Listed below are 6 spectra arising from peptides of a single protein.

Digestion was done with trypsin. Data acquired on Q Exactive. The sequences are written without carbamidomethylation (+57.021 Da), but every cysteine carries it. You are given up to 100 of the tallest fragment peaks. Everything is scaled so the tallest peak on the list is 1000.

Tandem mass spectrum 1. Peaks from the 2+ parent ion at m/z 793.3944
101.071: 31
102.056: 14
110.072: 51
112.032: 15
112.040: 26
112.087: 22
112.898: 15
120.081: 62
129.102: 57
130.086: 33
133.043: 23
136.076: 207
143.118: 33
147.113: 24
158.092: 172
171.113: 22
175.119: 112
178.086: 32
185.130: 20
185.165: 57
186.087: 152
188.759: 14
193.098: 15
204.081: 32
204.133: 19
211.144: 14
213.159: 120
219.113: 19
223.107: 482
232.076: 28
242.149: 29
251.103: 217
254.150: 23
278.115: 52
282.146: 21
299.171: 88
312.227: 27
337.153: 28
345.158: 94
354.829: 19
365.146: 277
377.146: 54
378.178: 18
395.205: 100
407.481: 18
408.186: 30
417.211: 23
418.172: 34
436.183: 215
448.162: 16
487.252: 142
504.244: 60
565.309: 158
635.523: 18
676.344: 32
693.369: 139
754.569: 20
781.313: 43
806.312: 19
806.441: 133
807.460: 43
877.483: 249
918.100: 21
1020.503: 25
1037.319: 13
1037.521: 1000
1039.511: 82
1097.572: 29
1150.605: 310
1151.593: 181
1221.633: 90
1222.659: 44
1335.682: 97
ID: SYNAICALQGLGYR
Estimated probability: 99%
Fragment assignments:
175.119  y1
395.205  y3
565.309  y5
693.369  y6
877.483  y8
1037.521  y9
1150.605  y10
1221.633  y11
1335.682  y12
251.103  b2
365.146  b3
436.183  b4
158.092  y1-NH3
378.178  y3-NH3
676.344  y6-NH3
1020.503  y9-NH3
418.172  b4-H2O
223.107  a2
337.153  a3
408.186  a4
143.118  internal GL-CO
171.113  internal GL
185.130  internal AI
186.087  internal NA
204.081  internal CA-CO
232.076  internal CA
242.149  internal LQ
278.115  internal YN
299.171  internal NAI
345.158  internal AIC
101.071  imm. Q
112.087  imm. R-NH3
133.043  imm. C(cam)
136.076  imm. Y

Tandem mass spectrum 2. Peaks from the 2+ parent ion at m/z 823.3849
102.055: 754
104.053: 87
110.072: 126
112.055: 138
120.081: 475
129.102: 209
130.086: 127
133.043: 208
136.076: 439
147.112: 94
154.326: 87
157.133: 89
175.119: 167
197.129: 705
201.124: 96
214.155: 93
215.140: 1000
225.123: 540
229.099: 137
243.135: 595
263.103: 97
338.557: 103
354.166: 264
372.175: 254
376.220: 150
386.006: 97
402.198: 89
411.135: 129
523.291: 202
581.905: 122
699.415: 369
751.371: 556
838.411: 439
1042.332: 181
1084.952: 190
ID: ELELCYSPMFGTAK
Estimated probability: 99%
Fragment assignments:
147.112  y1
376.220  y4
523.291  y5
751.371  y7
838.411  y8
243.135  b2
372.175  b3
129.102  y1-H2O
130.086  y1-NH3
201.124  y2-NH3
225.123  b2-H2O
354.166  b3-H2O
102.055  a1
215.140  a2
229.099  internal PM
411.135  internal CYS
104.053  imm. M
120.081  imm. F
133.043  imm. C(cam)
136.076  imm. Y

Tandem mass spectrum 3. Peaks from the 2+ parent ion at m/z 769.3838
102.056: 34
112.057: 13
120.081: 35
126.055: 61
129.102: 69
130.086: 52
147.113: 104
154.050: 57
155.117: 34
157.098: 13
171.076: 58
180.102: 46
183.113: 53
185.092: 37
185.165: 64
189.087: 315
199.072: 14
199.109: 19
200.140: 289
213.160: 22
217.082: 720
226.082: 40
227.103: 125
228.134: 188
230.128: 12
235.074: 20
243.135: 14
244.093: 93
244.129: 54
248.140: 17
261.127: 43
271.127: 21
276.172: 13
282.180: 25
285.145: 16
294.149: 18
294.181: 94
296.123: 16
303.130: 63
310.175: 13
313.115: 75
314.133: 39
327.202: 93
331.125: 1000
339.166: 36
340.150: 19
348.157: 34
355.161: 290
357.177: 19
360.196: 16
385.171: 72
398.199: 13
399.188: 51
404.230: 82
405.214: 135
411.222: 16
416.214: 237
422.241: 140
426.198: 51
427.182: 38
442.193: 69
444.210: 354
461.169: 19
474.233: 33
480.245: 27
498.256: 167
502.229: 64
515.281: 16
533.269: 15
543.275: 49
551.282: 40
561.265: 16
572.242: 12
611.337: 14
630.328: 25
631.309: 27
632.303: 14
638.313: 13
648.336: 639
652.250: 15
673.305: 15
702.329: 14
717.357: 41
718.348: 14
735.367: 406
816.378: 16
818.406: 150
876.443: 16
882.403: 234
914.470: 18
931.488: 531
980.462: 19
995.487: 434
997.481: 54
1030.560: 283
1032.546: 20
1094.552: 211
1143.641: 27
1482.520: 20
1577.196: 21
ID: SENLVLM(ox)SPEQFK
Estimated probability: 99%
Fragment assignments:
147.113  y1
294.181  y2
422.241  y3
551.282  y4
648.336  y5
735.367  y6
882.403  y7
995.487  y8
1094.552  y9
217.082  b2
331.125  b3
444.210  b4
543.275  b5
129.102  y1-H2O
130.086  y1-NH3
276.172  y2-H2O
404.230  y3-H2O
405.214  y3-NH3
533.269  y4-H2O
630.328  y5-H2O
631.309  y5-NH3
717.357  y6-H2O
818.406  y7-CH4SO
931.488  y8-CH4SO
1030.560  y9-CH4SO
1143.641  y10-CH4SO
199.072  b2-H2O
313.115  b3-H2O
426.198  b4-H2O
427.182  b4-NH3
189.087  a2
303.130  a3
416.214  a4
515.281  a5
157.098  internal SP-CO
185.092  internal SP
185.165  internal LV-CO
199.109  internal PE-CO
200.140  internal NL-CO
213.160  internal LV
226.082  internal EN-H2O
227.103  internal PE
228.134  internal NL
235.074  internal M(ox)S
244.093  internal EN
261.127  internal LM(ox)
296.123  internal SPE-H2O
314.133  internal SPE
327.202  internal NLV
339.166  internal ENL-H2O
348.157  internal LM(ox)S
355.161  internal PEQ
357.177  internal ENL
360.196  internal VLM(ox)
442.193  internal SPEQ
461.169  internal M(ox)SPE
502.229  internal PEQF
102.056  imm. E
120.081  imm. F

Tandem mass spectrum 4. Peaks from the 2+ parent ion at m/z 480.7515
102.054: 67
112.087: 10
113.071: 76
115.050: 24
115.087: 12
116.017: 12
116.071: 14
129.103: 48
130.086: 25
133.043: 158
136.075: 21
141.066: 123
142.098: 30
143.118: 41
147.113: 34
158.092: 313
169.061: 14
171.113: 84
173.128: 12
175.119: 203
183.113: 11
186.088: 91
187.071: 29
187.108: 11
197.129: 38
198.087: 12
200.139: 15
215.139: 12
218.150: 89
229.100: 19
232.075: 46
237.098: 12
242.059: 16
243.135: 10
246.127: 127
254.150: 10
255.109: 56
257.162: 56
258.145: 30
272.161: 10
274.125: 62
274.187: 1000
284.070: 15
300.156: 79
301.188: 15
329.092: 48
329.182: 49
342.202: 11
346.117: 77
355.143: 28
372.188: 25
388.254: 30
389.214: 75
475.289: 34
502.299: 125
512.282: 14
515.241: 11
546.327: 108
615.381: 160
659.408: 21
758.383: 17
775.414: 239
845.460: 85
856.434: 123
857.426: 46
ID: NACIIDVR
Estimated probability: 99%
Fragment assignments:
175.119  y1
274.187  y2
389.214  y3
502.299  y4
615.381  y5
775.414  y6
186.088  b2
346.117  b3
257.162  y2-NH3
372.188  y3-NH3
758.383  y6-NH3
169.061  b2-NH3
329.092  b3-NH3
158.092  a2
232.075  internal AC
246.127  internal CI-CO
274.125  internal CI
342.202  internal IID
112.087  imm. R-NH3
133.043  imm. C(cam)
Probably mixed in: LGEIASGIAK/2 at m/z 479.78, with y1 147.113, b2 171.113, y2 218.150, b3 300.156, y4 388.254, y5 475.289, y6 546.327, y7 659.408

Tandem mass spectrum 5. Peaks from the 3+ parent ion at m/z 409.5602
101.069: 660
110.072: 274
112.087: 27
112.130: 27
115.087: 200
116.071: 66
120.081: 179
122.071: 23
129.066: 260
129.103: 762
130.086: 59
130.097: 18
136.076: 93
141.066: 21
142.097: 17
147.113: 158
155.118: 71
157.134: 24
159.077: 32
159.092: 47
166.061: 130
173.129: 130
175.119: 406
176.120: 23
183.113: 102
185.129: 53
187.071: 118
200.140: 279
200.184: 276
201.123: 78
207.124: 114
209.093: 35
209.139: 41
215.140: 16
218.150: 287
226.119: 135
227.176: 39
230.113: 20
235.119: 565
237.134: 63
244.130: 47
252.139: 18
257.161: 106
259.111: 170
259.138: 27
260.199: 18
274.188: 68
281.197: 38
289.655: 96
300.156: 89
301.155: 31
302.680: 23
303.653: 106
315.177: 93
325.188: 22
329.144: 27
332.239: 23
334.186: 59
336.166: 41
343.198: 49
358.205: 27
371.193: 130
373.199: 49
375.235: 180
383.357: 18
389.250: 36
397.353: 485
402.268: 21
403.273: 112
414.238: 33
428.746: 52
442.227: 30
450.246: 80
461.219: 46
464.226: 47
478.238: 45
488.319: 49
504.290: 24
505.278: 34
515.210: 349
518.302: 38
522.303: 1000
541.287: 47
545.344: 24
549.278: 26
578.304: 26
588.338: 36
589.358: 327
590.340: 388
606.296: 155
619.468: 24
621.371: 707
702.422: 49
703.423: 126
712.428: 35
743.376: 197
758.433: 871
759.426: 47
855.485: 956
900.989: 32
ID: GADKPHVFTVR
Estimated probability: 99%
Fragment assignments:
175.119  y1
274.188  y2
375.235  y3
522.303  y4
621.371  y5
758.433  y6
855.485  y7
129.066  b2
606.296  b6
303.653  b6(2+)
257.161  y2-NH3
358.205  y3-NH3
504.290  y4-H2O
505.278  y4-NH3
302.680  y5-NH3(2+)
226.119  b5-H2O(2+)
578.304  a6
159.077  internal AD-CO
173.129  internal TV-CO
183.113  internal TV-H2O
187.071  internal AD
201.123  internal TV
207.124  internal PH-CO
209.139  internal HV-CO
235.119  internal PH
237.134  internal HV
244.130  internal DK
334.186  internal PHV
478.238  internal DKPH
110.072  imm. H
112.087  imm. R-NH3
120.081  imm. F

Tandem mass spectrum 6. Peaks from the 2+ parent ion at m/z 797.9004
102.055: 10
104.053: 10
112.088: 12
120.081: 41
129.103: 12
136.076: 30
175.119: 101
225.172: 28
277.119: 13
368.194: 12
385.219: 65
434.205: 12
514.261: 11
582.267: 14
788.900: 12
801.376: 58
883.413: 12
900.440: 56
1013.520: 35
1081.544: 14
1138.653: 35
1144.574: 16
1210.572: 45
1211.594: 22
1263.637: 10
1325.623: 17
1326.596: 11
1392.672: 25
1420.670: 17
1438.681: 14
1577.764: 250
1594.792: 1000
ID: RLDESAEVIMFER
Estimated probability: 99%
Fragment assignments:
175.119  y1
582.267  y4
1081.544  y9
1210.572  y10
1325.623  y11
1438.681  y12
385.219  b3
514.261  b4
801.376  b7
900.440  b8
1013.520  b9
1144.574  b10
1420.670  b12
434.205  y3-NH3
368.194  b3-NH3
883.413  b8-NH3
1392.672  a12
788.900  precursor-H2O(2+)
1594.792  precursor
102.055  imm. E
104.053  imm. M
112.088  imm. R-NH3
120.081  imm. F

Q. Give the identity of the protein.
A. Coenzyme A disulfide reductase (TPE_2679, S6A585, Treponema pedis).

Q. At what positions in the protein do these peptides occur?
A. RLDESAEVIMFER (23-35), SENLVLMSPEQFK (57-69), GADKPHVFTVR (126-136), ELELCYSPMFGTAK (420-433), NACIIDVR (466-473), SYNAICALQGLGYR (517-530).

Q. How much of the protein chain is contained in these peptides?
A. 73 of 565 residues, which is 13%.